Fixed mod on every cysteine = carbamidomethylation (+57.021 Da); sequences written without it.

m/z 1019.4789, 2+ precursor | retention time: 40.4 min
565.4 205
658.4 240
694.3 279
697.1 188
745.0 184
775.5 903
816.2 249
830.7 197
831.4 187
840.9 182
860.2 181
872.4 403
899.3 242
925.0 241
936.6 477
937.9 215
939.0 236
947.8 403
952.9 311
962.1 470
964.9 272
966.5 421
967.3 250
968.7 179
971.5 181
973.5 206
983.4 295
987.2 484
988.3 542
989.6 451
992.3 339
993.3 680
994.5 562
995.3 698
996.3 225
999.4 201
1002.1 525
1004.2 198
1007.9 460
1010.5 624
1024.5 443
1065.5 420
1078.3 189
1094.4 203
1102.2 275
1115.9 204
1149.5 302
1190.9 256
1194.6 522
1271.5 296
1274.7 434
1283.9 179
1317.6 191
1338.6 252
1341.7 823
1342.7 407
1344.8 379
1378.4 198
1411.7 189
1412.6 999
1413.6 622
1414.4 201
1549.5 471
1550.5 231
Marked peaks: 565.4 [y5+]; 694.3 [y6+]; 936.6 [y8+]; 1065.5 [y9+]; 1194.6 [y10+]; 1341.7 [y11+]; 1412.6 [y12+]; 1549.5 [y13+]; 775.5 [y13++]; 840.9 [y14++]; 962.1 [y16++]; 697.1 [b6+]; 973.5 [b8+]; 1010.5 [p-H2O++]; 1342.7 [y11+ M+1]; 1413.6 [y12+ M+1]; 1550.5 [y13+ M+1]
ID: DELMHAFEELEEGTFIK
Est. probability: 0.99
Monoisotopic mass: 2036.9401 Da | Precursor mass error: +1.5 ppm

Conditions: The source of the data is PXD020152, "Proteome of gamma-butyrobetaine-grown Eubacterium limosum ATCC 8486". Species: Eubacterium limosum. Conditions of this sample: strain: ATCC 8486; genome: CP019962.1; material: cells; treatment: gamma-butyrobetaine as growth substrate; dose: 50 mM; medium: defined anaerobic low salt medium. Protease used: trypsin. The peptides were measured on Orbitrap Fusion. Fragment tolerance: 0.5 m/z.